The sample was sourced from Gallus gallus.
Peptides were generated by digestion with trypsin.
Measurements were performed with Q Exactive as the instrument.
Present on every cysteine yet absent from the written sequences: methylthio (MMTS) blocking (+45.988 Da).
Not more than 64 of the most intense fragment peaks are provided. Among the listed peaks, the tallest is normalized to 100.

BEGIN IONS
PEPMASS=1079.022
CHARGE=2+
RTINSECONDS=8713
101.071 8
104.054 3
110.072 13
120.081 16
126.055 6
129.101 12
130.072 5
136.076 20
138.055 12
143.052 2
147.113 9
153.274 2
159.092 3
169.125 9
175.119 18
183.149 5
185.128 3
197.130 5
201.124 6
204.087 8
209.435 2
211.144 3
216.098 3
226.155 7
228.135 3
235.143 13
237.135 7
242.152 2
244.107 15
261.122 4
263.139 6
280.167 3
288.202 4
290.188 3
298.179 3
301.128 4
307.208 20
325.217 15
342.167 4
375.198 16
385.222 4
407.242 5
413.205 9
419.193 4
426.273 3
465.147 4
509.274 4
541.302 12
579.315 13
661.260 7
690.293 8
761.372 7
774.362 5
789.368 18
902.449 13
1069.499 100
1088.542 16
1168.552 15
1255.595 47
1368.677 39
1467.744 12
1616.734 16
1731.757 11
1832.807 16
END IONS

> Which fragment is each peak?
- 175.119: y1
- 375.198: y3
- 1069.499: y9
- 1168.552: y10
- 1255.595: y11
- 1368.677: y12
- 1467.744: y13
- 1616.734: y14
- 1731.757: y15
- 1832.807: y16
- 226.155: b2
- 325.217: b3
- 426.273: b4
- 541.302: b5
- 690.293: b6
- 789.368: b7
- 902.449: b8
- 1088.542: b10
- 307.208: b3-H2O
- 761.372: a7
- 197.130: PV internal
- 201.124: VT internal
- 413.205: PVTD internal
- 465.147: VTDC internal
- 120.081: immonium F

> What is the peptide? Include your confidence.
KPVTDCVISVPSFFTDAER
Match confidence: very high, 99%

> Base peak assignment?
The peak at m/z 1069.499 belongs to y9, i.e. the last 9 residues (PSFFTDAER), charge 1+.

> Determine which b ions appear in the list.
b2, b3, b4, b5, b6, b7, b8 and b10.

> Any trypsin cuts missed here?
No site was missed.

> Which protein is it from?
Heat shock protein 105 kDa (HSPH1, A0A8V0XZA9), residues 135 to 153.